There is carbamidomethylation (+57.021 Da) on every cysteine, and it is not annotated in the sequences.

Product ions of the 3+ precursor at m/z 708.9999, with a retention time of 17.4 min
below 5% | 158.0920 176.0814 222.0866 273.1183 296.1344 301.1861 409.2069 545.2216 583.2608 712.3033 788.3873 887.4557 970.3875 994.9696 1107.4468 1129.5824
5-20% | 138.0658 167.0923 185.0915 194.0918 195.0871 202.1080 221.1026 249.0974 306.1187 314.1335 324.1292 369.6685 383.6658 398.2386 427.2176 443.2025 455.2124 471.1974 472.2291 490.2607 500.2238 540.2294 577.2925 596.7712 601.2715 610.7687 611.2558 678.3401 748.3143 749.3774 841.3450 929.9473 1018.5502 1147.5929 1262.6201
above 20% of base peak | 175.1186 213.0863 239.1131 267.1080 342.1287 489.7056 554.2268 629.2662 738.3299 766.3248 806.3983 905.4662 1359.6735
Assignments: 158.0920 (y1-NH3) | 167.0923 (int(GH-CO)) | 175.1186 (y1) | 185.0915 (int(PD-CO)) | 195.0871 (int(GH)) | 213.0863 (int(PD)) | 239.1131 (a2) | 249.0974 (b2-H2O) | 267.1080 (b2) | 273.1183 (y2-NH3) | 296.1344 (a3) | 306.1187 (b3-H2O) | 324.1292 (b3) | 342.1287 (int(PDE)) | 383.6658 (b7++) | 443.2025 (a4) | 455.2124 (int(PDEI)) | 471.1974 (b4) | 489.7056 (b9++) | 490.2607 (y4) | 545.2216 (b10-H2O++) | 554.2268 (b10++) | 577.2925 (y5) | 601.2715 (a6) | 610.7687 (b11++) | 611.2558 (b6-H2O) | 629.2662 (b6) | 678.3401 (y6) | 738.3299 (a7) | 748.3143 (b7-H2O) | 749.3774 (y7) | 766.3248 (b7) | 788.3873 (y8-H2O) | 806.3983 (y8) | 887.4557 (y9-H2O) | 905.4662 (y9) | 929.9473 (y18++) | 1018.5502 (y10) | 1107.4468 (b10) | 1129.5824 (y11-H2O) | 1147.5929 (y11) | 1262.6201 (y12) | 1359.6735 (y13)
Hits:
1. HEGFTGHPDEIVGATSSLDR, 0.99
Modifications: none; Chemical formula: C90H137N27O33; Intensity explained: 83%; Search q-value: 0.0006; Observed mass: 2123.978 Da

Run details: Species listed for the study: Candidatus Kuenenia stuttgartensis and Candidatus Brocadia sapporoensis. The sample: material: enrichment culture biomass. The peptides come from proteins digested with trypsin. Acquisition details: instrument Q Exactive, fragmentation HCD.